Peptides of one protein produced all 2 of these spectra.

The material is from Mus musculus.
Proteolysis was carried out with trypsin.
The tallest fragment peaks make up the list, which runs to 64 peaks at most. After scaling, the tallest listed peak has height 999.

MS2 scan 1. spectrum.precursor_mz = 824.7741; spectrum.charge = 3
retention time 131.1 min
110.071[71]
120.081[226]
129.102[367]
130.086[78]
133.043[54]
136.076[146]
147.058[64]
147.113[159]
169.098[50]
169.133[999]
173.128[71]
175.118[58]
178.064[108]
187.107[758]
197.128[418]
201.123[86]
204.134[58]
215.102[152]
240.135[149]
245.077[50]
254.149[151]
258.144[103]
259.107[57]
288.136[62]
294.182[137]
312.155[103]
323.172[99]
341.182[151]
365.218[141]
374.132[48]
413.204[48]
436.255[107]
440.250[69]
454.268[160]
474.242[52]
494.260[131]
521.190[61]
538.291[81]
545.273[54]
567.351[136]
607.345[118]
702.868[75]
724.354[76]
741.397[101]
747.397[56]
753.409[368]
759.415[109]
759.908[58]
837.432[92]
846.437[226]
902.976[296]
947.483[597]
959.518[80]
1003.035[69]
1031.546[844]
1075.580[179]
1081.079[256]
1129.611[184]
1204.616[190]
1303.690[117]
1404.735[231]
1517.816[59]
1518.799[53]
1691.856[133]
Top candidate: DVPVGSIIC[+71.0371]ITVEKPQDIEAFK (fairly high)
Fragment matches:
169.133  internal-VP-CO
1031.546  y18 2+
187.107  a2
947.483  y8
197.128  internal-VP
753.409  y20 3+
129.102  y1-H2O
902.976  y15 2+
1081.079  y19 2+
1404.735  y12
846.437  y14 2+
120.081  immonium F
1204.616  y10
1129.611  y20 2+
1075.580  y9
454.268  internal-VEKP
147.113  y1
215.102  b2
254.149  internal-PVG
341.182  internal-PVGS
240.135  internal-EK-H2O
365.218  y3
294.182  y2
567.351  internal-PVGSII
1691.856  y14
494.260  y4
607.345  y5
1303.690  y11
759.415  y13 2+
258.144  internal-EK
312.155  b3
837.432  y14-H2O 2+
201.123  internal-SI
538.291  y9 2+
959.518  y16 2+
130.086  y1-NH3
702.868  y12 2+
173.128  internal-SI-CO
1003.035  y17 2+
288.136  internal-IC[+71.0371]
1517.816  y13
474.242  y8 2+

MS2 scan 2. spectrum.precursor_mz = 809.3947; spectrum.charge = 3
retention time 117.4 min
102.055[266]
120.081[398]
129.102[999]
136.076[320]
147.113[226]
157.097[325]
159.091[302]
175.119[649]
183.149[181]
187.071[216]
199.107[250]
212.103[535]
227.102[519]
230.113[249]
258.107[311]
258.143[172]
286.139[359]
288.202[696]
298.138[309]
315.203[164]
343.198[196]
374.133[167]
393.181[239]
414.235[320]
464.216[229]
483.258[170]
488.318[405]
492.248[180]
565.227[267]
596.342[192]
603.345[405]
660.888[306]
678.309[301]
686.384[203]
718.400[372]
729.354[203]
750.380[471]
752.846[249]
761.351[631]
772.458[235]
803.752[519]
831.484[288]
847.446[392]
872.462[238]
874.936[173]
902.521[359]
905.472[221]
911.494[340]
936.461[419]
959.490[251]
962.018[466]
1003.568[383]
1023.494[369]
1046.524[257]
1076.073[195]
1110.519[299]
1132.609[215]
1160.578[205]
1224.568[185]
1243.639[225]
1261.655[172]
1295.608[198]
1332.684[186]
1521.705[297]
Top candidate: ASALAC[+47.9847]LKVPEANSSWM[+15.9949]DTVIR (fairly high)
Fragment matches:
288.202  y2
175.119  y1
761.351  y13 2+
212.103  b3-H2O
750.380  y6
936.461  y7
488.318  y4
603.345  y5
1023.494  y8
414.235  b5
298.138  internal-PEA
159.091  immonium W
678.309  b7
1110.519  y9
1521.705  y13
565.227  b6
102.055  immonium E
1046.524  y9-CH4SO
959.490  y8-CH4SO
230.113  b3
752.846  y13-NH3 2+
393.181  internal-C[+47.9847]LK
872.462  y7-CH4SO
464.216  internal-AC[+47.9847]LK
905.472  b9
729.354  y13-CH4SO 2+
686.384  y6-CH4SO
1295.608  y11
343.198  b4
1224.568  y10
492.248  internal-C[+47.9847]LKV
874.936  y15 2+
315.203  a4

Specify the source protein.
Dihydrolipoyllysine-residue acetyltransferase component of pyruvate dehydrogenase complex, mitochondrial (Dlat, Q8BMF4).

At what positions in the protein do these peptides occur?
DVPVGSIICITVEKPQDIEAFK (155-176), ASALACLKVPEANSSWMDTVIR (478-499).

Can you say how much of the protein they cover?
Residues covered: 44; residues in the protein: 642; coverage: 7%.